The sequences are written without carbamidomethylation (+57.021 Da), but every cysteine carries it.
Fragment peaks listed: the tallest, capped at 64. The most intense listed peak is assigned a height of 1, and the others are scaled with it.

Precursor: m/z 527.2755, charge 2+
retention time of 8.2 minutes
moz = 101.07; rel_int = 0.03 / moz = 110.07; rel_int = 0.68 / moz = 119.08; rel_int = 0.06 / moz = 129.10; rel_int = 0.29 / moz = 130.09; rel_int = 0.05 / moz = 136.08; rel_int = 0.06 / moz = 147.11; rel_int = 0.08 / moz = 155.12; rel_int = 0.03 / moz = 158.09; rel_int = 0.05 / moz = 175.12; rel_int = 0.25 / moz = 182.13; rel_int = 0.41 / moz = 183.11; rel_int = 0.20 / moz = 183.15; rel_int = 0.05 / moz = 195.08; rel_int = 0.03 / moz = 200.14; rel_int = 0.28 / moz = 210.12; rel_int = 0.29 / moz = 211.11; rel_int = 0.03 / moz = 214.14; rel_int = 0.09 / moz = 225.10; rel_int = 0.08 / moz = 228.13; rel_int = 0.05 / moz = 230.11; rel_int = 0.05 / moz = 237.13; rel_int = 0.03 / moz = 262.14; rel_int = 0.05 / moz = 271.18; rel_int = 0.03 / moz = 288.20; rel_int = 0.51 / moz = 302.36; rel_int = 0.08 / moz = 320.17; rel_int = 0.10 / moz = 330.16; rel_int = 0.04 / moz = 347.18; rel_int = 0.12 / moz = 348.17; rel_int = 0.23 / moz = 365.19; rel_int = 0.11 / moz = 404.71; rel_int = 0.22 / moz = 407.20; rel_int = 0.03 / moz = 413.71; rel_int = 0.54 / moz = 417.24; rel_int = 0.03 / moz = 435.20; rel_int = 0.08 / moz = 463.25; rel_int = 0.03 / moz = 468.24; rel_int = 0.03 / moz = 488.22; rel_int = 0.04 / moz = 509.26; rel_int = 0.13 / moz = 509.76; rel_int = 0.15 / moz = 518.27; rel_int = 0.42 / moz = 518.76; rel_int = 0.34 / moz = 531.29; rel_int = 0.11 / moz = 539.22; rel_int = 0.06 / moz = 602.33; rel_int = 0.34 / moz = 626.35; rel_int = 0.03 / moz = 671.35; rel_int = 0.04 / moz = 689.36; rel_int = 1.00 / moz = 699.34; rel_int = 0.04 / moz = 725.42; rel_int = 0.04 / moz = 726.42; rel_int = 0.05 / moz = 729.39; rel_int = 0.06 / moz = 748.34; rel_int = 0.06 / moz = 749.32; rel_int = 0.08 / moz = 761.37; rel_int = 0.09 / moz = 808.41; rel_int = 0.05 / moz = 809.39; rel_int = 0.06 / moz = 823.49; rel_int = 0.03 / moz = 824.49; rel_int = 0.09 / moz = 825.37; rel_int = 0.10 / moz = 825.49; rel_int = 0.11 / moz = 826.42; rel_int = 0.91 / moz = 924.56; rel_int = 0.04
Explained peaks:
y1 +R 175.12
y2 +L 288.20
y3 +E 417.24
y4 +N 531.29
y5 +A 602.33
y6 +S 689.36
y7 +H 826.42
y7 2+ 413.71
y8 2+ +V 463.25
b2 +QV 228.13
b3 +H 365.19
y1-NH3 158.09
y2-NH3 271.18
y6-H2O 671.35
y7-H2O 808.41
y7-NH3 809.39
y7-H2O 2+ 404.71
b2-H2O 210.12
b2-NH3 211.11
b3-H2O 347.18
b3-NH3 348.17
b4-NH3 435.20
b7-H2O 748.34
b7-NH3 749.32
a1 101.07
a2 200.14
p-H2O 2+ 518.27
p-NH3 2+ 518.76
int HS 225.10
int VH 237.13
imm. H 110.07
Best hit: QVHSANELR
Reliability: confident
Matched intensity: 72%
Bonds covered: 8 of 8
Source protein: NAD(P) transhydrogenase subunit beta (pntB, Q5ZX58)
Location: 289-297
Taxon: Legionella pneumophila
Order not fixed by the main ion series: none

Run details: Sample origin: Legionella pneumophila. Proteins were digested with trypsin. Tandem mass spectra were obtained on Q Exactive by means of HCD fragmentation.